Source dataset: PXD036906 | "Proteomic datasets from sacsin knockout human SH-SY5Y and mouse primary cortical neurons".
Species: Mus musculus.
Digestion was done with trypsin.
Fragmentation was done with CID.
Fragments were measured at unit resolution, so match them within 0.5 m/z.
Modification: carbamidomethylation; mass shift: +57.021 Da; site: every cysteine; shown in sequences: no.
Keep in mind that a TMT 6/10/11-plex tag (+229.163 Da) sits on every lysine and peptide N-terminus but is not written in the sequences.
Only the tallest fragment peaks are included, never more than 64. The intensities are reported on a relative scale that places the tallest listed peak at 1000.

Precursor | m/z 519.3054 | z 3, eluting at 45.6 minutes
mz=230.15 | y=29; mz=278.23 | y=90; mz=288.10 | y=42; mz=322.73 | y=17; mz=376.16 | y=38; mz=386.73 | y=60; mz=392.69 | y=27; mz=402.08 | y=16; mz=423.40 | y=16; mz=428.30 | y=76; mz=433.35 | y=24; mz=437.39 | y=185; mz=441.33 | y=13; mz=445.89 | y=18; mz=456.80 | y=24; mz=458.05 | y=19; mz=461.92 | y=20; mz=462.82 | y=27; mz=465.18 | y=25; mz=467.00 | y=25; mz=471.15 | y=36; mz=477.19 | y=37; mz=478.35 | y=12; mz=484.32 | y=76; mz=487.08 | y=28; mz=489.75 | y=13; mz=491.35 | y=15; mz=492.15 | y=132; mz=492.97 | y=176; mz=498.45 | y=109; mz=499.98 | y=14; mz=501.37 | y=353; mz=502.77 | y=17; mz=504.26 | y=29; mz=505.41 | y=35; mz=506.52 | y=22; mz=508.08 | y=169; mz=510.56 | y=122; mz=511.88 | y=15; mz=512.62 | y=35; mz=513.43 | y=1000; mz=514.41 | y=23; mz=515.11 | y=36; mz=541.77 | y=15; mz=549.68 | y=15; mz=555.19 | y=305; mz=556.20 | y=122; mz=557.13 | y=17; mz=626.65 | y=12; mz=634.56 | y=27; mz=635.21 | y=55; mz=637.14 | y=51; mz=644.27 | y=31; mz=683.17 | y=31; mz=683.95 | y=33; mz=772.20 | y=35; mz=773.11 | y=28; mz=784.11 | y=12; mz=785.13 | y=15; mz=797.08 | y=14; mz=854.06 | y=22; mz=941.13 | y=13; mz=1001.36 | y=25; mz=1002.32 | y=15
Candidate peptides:
1. ATLEQTQPAVLR: 99%
PTMs: only the fixed ones
Molecular formula: C65[13C]4H119N18[15N]O21
Calculated monoisotopic mass: 1554.8932 Da
Precursor error: +0.7 ppm
Matched intensity: 59%
Cleavages seen: 6 of 11
Protein match: Voltage-dependent N-type calcium channel subunit alpha-1B (Cacna1b, O55017)
Protein's organism: Mus musculus
Precursor neutral mass: 1554.894 Da
Residues the ladder does not order: A1-L3, P8-V10, L11-R12
Fragment matches: 278.23 (y5++); 288.10 (y2); 392.69 (y7++); 437.39 (b6++); 456.80 (y8++); 492.15 (b7-H2O++); 501.37 (b7++); 513.43 (precursor-H2O+++); 515.11 (b3); 555.19 (y5); 556.20 (y5 isotope); 644.27 (b4); 683.17 (y6); 772.20 (b5); 1001.36 (b7); 1002.32 (b7 isotope)